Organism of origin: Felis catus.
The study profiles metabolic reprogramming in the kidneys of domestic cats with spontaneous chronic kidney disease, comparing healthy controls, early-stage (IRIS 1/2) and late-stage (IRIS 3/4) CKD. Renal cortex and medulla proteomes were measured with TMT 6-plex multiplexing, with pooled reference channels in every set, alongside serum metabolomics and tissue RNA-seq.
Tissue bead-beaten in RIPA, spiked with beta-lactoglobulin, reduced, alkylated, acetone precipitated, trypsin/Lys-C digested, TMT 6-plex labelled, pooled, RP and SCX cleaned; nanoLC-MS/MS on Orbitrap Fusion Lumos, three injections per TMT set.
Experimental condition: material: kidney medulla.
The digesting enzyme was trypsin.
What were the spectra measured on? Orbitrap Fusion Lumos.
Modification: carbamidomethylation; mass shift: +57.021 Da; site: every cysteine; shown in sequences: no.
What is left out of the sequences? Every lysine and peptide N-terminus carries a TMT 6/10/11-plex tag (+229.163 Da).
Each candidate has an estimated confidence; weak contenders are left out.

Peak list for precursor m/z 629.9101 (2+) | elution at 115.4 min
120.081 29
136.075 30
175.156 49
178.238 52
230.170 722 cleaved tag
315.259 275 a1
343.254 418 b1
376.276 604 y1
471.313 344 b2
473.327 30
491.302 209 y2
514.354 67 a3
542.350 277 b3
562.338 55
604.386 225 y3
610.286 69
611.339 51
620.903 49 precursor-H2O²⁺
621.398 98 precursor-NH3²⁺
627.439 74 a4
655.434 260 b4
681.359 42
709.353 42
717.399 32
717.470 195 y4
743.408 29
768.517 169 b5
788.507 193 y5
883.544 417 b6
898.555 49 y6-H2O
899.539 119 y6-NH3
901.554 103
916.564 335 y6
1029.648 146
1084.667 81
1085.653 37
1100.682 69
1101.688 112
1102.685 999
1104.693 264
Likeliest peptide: IQALLDK 0.99
Elemental formula: C52[13C]8H105N11[15N]2O15
Monoisotopic mass: 1257.8062 Da
Precursor error: -0.5 ppm
Intensity explained: 69%
Bond coverage: 6 of 6
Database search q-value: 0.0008
Measured neutral mass: 1257.806 Da
Residues whose order the peaks leave open: none